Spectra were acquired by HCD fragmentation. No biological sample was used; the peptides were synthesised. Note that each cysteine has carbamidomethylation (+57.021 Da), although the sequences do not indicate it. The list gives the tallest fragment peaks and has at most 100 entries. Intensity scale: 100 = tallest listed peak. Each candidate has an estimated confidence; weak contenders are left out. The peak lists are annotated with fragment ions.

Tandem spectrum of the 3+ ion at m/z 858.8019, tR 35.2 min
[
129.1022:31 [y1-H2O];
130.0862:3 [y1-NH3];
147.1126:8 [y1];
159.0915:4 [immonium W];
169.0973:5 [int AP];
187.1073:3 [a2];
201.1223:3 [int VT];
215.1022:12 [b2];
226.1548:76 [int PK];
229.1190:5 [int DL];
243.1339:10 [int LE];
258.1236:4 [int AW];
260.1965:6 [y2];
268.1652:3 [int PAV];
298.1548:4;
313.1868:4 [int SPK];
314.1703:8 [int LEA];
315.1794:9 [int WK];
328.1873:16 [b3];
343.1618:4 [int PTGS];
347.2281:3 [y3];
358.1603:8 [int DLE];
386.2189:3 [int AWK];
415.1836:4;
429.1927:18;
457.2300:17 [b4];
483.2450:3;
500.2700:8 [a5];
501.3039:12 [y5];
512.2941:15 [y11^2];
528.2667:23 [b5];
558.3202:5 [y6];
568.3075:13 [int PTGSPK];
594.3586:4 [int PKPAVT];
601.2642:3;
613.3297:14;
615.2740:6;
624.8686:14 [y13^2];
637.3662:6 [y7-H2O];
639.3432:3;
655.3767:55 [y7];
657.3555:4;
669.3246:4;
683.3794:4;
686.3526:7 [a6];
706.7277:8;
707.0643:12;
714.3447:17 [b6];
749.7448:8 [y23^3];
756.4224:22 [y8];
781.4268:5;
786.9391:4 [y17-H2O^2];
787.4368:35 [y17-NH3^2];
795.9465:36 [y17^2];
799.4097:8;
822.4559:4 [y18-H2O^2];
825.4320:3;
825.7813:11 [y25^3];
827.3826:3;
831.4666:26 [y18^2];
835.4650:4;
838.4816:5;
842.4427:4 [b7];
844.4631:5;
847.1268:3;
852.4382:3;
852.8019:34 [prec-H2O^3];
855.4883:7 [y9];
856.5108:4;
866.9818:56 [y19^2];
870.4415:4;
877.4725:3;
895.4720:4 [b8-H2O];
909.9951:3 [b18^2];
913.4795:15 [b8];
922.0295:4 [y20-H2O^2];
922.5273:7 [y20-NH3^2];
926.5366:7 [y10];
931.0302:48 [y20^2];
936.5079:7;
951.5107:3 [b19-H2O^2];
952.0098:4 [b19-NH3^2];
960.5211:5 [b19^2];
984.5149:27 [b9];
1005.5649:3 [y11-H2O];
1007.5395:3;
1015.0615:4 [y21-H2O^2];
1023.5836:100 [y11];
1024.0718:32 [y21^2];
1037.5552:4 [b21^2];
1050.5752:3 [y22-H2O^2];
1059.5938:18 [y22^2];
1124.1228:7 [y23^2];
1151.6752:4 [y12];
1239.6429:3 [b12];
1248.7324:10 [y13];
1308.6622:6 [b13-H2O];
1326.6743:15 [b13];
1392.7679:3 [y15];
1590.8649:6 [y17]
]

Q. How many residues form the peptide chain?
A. Residue count: 26.

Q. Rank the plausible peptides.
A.
  VDLEAWKAAPTGSPKPAVTPGPGSLK [99%]